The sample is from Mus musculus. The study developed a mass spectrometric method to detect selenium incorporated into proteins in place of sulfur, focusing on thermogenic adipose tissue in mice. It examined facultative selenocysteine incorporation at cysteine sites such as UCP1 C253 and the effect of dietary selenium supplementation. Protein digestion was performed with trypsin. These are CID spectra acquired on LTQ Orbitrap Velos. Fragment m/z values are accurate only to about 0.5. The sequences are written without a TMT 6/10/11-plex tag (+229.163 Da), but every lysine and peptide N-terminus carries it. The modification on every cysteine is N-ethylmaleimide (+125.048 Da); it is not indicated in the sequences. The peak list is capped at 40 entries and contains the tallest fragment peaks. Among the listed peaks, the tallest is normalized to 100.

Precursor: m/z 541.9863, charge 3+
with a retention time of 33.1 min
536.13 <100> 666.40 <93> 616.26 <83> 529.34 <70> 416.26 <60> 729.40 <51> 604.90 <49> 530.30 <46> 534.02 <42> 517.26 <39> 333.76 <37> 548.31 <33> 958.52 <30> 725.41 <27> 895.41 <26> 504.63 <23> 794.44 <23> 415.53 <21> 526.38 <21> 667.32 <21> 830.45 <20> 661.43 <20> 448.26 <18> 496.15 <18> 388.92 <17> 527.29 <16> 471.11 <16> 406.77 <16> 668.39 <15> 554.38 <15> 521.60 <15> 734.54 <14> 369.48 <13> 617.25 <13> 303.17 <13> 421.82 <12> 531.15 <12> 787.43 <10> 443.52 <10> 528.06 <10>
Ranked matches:
1) ASEVLTQHLLQR	firm, 99%
Chemical formula: C68[13C]4H123N20[15N]O21
Calculated monoisotopic mass: 1622.9307 Da
Share of listed intensity explained: 72%
Cleavages seen: 9 of 11
Source protein: Uncharacterized protein C15orf61 homolog (Q0VG49)
Organism: Mus musculus
Neutral mass: 1622.937 Da
Order not shown by the fragments: A1-E3
Interpreted peaks: 303.17 is y2, 416.26 is y3, 529.34 is y4, 666.40 is y5, 333.76 is y5^2, 794.44 is y6, 895.41 is y7, 448.26 is y7^2, 554.38 is y9^2, 517.26 is b3, 616.26 is b4, 729.40 is b5, 830.45 is b6, 958.52 is b7, 548.31 is b8^2, 604.90 is b9^2, 661.43 is b10^2, 725.41 is b11^2, 406.77 is b6-H2O^2, 536.13 is precursor-H2O^3, 617.25 is b4 isotope, 667.32 is y5 isotope